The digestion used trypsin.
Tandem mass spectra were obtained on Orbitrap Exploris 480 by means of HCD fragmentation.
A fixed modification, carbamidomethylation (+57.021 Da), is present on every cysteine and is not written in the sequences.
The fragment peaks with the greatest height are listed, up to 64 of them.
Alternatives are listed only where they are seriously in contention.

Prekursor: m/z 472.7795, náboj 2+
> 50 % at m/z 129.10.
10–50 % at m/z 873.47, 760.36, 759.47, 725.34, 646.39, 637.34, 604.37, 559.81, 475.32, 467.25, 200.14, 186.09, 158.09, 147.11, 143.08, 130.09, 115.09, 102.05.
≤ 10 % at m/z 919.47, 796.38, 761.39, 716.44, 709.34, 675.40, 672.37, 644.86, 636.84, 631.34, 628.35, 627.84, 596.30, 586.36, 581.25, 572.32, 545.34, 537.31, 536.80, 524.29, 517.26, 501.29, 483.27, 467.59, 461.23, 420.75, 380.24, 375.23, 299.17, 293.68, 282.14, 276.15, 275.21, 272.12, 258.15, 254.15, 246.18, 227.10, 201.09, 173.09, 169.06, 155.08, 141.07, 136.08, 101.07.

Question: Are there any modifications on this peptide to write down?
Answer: No.

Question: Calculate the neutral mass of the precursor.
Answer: 943.544 Da; that is (m/z − 1.00728) times 2.

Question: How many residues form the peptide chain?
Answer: The peptide has 8 residues.

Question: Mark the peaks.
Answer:
  147.11 y1 +K
  545.34 y4 +ELR
  646.39 y5 +T
  759.47 y6 +I
  380.24 y6++
  186.09 b2 +NA
  299.17 b3 +I
  129.10 y1-H2O
  130.09 y1-NH3
  169.06 b2-NH3
  282.14 b3-NH3
  158.09 a2
  102.05 Imm-E

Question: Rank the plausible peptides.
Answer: NAITELRK 0.95
Probably mixed in: AAEAAKIEGAQVEK (3+), giving b2 143.08, b3 272.12, y2 276.15, y3 375.23, y6 631.34, y8 873.47